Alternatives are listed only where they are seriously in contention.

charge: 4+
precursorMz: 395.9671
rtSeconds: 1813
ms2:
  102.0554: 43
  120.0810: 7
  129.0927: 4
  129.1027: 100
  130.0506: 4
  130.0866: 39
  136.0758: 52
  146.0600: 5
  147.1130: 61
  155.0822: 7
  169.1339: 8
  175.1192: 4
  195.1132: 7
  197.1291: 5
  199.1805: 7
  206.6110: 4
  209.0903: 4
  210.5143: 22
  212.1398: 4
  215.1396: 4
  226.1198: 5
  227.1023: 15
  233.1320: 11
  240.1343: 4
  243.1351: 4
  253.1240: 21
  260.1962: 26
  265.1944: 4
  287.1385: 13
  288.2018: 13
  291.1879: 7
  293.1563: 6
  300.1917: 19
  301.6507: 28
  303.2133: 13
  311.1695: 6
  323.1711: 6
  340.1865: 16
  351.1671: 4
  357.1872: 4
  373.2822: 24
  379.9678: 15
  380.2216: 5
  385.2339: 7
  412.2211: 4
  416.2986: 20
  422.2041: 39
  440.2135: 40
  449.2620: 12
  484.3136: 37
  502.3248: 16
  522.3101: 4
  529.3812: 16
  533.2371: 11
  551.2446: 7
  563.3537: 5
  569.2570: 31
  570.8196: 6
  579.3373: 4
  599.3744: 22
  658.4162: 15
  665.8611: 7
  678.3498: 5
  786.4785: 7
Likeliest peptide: M[+15.9949]LYNKEQELLRK
P(correct): 99%
Elemental formula: C69H117N19O21S; Calculated monoisotopic mass: 1579.8392 Da; Matched intensity: 45%; Bonds covered: 8 of 11; Protein: Acyl-CoA dehydrogenase, short-chain specific (acdB, Q188I5); Observed mass: 1579.839 Da
Ion assignments: E immonium = 102.0554, y1-18 = 129.1027, y1-17 = 130.0866, Y immonium = 136.0758, y1 = 147.1130, b2-64 = 197.1291, a2 = 233.1320, y4^2 = 265.1944, y2 = 303.2133, precursor-64^4 = 379.9678, precursor-64^4 isotope = 380.2216, y6-17^2 = 385.2339, y3 = 416.2986, y7-18^2 = 449.2620, y8^2 = 522.3101, y4 = 529.3812, y9-17^2 = 570.8196, y9^2 = 579.3373, y5 = 658.4162, y6 = 786.4785

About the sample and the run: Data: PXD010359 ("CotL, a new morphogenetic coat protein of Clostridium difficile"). The material is from Clostridioides difficile 630. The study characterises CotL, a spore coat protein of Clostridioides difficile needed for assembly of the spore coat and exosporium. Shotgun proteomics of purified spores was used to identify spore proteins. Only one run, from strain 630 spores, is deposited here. Recorded for this sample: strain: 630; material: spores; extract: total spore proteins, urea 8 M. Proteins were cut into peptides with trypsin. Peptides were fragmented with HCD and the spectra were recorded on Q Exactive HF.